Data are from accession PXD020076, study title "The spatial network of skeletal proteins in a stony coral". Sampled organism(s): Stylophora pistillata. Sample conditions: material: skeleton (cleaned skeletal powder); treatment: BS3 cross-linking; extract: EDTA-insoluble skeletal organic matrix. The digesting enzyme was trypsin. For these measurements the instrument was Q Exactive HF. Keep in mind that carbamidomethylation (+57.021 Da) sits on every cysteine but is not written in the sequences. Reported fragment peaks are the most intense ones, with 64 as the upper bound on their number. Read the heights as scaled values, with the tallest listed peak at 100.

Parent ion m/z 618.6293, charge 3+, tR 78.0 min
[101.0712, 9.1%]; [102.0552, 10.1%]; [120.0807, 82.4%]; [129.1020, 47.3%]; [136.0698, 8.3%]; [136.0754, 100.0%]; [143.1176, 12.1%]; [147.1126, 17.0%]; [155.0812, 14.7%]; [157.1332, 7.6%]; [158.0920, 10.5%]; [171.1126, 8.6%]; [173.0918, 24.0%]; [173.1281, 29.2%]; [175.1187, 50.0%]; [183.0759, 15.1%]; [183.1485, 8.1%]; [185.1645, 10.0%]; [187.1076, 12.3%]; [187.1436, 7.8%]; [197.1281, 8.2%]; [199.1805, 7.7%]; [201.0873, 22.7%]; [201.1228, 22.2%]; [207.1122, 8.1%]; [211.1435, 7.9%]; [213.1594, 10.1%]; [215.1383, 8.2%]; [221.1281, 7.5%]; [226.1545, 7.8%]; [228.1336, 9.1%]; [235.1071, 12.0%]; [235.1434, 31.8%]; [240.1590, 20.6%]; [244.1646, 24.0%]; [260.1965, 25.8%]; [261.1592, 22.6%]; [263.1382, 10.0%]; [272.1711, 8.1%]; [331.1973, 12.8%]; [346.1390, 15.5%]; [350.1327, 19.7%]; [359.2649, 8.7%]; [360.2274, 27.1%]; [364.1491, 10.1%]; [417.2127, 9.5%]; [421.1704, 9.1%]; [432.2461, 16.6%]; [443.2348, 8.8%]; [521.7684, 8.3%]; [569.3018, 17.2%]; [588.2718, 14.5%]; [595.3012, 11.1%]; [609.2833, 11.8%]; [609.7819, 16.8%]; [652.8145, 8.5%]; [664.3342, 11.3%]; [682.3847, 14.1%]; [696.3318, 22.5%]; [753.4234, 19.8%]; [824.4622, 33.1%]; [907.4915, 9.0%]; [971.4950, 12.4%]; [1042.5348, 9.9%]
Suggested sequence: EAYVSDFAM[+15.9949]AAIHTSPK
Estimated probability: 99%
Modifications: oxidation on M9
Theoretical neutral mass: 1852.8666 Da
Precursor mass error: -0.3 ppm
Explained intensity: 61%
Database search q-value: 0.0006
Species: Stylophora pistillata
Residues whose order the peaks leave open: E1-A2
Annotation:
* 147.1126 = y1
* 244.1646 = y2
* 331.1973 = y3
* 432.2461 = y4
* 569.3018 = y5
* 682.3847 = y6
* 753.4234 = y7
* 824.4622 = y8
* 971.4950 = y9
* 1042.5348 = y10
* 521.7684 = y10++
* 595.3012 = y11++
* 652.8145 = y12++
* 696.3318 = y13++
* 201.0873 = b2
* 364.1491 = b3
* 129.1020 = y1-H2O
* 226.1545 = y2-H2O
* 907.4915 = y9-CH4SO
* 664.3342 = y13-CH4SO++
* 183.0759 = b2-H2O
* 346.1390 = b3-H2O
* 102.0552 = a1
* 173.0918 = a2
* 187.1076 = int(VS)
* 207.1122 = int(AY-CO)
* 235.1071 = int(AY)
* 235.1434 = int(YV-CO)
* 263.1382 = int(YV)
* 350.1327 = int(SDF)
* 421.1704 = int(SDFA)
* 120.0807 = immonium F
* 136.0754 = immonium Y